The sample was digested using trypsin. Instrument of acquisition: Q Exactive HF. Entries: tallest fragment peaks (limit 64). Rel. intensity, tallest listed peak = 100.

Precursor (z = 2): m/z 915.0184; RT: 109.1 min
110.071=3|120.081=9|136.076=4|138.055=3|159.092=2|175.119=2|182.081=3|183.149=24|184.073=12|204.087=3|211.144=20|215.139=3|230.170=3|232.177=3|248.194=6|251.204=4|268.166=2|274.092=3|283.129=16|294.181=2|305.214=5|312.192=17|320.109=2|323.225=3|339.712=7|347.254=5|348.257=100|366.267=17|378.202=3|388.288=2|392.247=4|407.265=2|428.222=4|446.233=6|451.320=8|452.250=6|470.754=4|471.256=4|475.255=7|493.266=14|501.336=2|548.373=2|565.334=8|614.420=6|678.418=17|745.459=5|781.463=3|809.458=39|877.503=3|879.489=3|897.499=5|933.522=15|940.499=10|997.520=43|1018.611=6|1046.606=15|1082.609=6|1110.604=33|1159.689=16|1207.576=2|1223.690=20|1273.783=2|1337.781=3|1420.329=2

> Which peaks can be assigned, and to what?
136.076 -> Y immonium, 182.081 -> y1+, 283.129 -> y2+, 294.181 -> internal PLT-H2O, 305.214 -> tag ion, 312.192 -> internal PLT, 320.109 -> internal MMG, 378.202 -> y3-H2O+, 452.250 -> b1+, 475.255 -> y4-H2O+, 493.266 -> y4+, 501.336 -> b2-CH4SO+, 565.334 -> b2+, 614.420 -> b3-CH4SO+, 678.418 -> b3+, 745.459 -> b4-CH4SO+, 781.463 -> a4+, 809.458 -> b4+, 933.522 -> b6-CH4SO+, 940.499 -> b5+, 997.520 -> b6+, 1046.606 -> b7-CH4SO+, 1082.609 -> a7+, 1110.604 -> b7+, 1159.689 -> b8-CH4SO+, 1223.690 -> b8+

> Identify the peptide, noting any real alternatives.
(tmtpro)-M(ox)LLMMGLLLPLTY
Certainty: 99%

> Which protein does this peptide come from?
Cytochrome c-1 (Cyc1, D3ZFQ8), residues 293 to 305 (not unique: other genes encoding it, 1).